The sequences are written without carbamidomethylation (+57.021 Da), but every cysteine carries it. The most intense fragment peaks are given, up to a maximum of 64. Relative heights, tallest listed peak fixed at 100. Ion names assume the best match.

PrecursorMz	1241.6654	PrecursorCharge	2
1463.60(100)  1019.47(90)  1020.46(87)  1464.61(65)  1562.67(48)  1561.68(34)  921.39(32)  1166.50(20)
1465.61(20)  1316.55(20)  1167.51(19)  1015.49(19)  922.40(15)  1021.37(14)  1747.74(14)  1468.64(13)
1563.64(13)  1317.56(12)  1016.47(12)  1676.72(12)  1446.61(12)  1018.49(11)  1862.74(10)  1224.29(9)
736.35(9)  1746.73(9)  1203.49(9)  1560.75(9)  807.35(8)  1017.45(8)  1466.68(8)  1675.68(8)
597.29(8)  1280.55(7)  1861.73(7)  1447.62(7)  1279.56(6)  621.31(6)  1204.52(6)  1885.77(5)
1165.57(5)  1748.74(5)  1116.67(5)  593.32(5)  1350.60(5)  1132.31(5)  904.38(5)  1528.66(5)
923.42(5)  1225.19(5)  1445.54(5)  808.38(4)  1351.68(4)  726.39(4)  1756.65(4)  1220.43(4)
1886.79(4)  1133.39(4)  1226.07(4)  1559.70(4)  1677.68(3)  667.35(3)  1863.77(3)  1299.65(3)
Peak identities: 597.29 is y5 | 726.39 is y6 | 922.40 is y8 | 1019.47 is y9 | 1166.50 is y10 | 1279.56 is y11 | 1350.60 is y12 | 1561.68 is y14 | 1675.68 is y15 | 1746.73 is y16 | 1861.73 is y17 | 1116.67 is y21^2 | 621.31 is b6 | 736.35 is b7 | 807.35 is b8 | 921.39 is b9 | 1018.49 is b10 | 1203.49 is b12 | 1316.55 is b13 | 1463.60 is b14 | 1560.75 is b15 | 1885.77 is b18 | 1299.65 is b13-NH3 | 1445.54 is b14-H2O | 1446.61 is b14-NH3 | 593.32 is a6 | 923.42 is y8 iso1 | 1167.51 is y10 iso1 | 1204.52 is b12 iso1 | 1317.56 is b13 iso1 | 1351.68 is y12 iso1 | 1862.74 is y17 iso1 | 1886.79 is b18 iso1
Sequence: LHLSGIDANPNALFPPVEFPAPR(+10.01) - 90%
Precursor error: +4.8 ppm
Bond coverage: 13 of 22
Species: Homo sapiens
Observed mass: 2481.316 Da
Stretches of unproven order: L1-H2, L3-I6, P16-V17, F19-R23

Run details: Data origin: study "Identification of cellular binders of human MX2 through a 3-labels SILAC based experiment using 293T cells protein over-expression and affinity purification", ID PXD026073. The sample was taken from Homo sapiens. The proteins had been digested by trypsin. Mass spectrometer: LTQ Orbitrap Velos. Expect fragment mass errors of up to 0.5 m/z.